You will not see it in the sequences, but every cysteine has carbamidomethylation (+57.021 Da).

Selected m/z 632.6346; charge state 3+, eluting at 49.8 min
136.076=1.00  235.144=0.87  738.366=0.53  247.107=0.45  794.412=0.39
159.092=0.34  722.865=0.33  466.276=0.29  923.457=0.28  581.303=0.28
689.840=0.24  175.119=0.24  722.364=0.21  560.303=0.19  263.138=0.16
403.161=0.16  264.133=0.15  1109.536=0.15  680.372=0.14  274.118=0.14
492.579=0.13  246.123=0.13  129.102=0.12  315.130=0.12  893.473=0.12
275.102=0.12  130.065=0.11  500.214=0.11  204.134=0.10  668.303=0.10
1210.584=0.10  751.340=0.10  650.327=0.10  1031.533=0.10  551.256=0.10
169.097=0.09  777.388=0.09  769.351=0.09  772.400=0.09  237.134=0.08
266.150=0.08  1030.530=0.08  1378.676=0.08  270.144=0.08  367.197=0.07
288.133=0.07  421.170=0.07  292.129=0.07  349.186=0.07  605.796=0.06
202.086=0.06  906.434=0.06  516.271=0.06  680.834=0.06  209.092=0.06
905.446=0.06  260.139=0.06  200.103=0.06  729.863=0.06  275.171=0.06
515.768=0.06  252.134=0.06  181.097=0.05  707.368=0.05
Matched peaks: 175.119 = y_1 +R, 466.276 = y_3 +YK, 581.303 = y_4 +D, 680.372 = y_5 +V, 794.412 = y_6 +N, 923.457 = y_7 +E, 1109.536 = y_8 +W, 1210.584 = y_9 +T, 605.796 = y_9^2, 1378.676 = y_11 +PA, 689.840 = y_11^2, 738.366 = y_12^2 +P, 492.579 = y_12^3, 292.129 = b_2 +QY, 421.170 = b_3 +E, 777.388 = y_6-NH3, 905.446 = y_7-H2O, 906.434 = y_7-NH3, 680.834 = y_11-H2O^2, 274.118 = b_2-H2O, 275.102 = b_2-NH3, 403.161 = b_3-H2O, 500.214 = b_4-H2O, 668.303 = b_6-H2O, 769.351 = b_7-H2O, 264.133 = a_2, 169.097 = internal-PA, 252.134 = internal-PAT-H2O, 260.139 = internal-TW-CO, 266.150 = internal-PPA, 270.144 = internal-PAT, 288.133 = internal-TW, 367.197 = internal-PPAT, 136.076 = imm. Y, 159.092 = imm. W
Match: QYEPPATWENVDYKR (99%)
Theoretical neutral mass: 1894.8850 Da | Share of listed intensity explained: 59% | Bonds covered: 11 of 14 | Protein: Dolichyl-diphosphooligosaccharide--protein glycosyltransferase subunit 1 (OST1, P41543) | Protein positions: 24-38 | Organism: Saccharomyces cerevisiae | Stretches of unproven order: Q1-Y2, P5-A6, Y13-K14

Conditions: Species of origin: Saccharomyces cerevisiae. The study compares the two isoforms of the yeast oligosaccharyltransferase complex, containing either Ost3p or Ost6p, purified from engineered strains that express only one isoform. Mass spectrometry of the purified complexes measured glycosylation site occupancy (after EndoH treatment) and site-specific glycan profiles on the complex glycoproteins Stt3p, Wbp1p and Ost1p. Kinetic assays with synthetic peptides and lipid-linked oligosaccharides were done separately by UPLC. Recorded for this sample: strain: BY4742 derivative; material: purified oligosaccharyltransferase complex; genotype: OST3 complex only (ost6 deletion, OST3 overexpression, OST4-1D4 tag); extract: tryptic peptides, EndoH deglycosylated. The protease used was trypsin. Tandem mass spectra were obtained on Q Exactive by means of HCD fragmentation.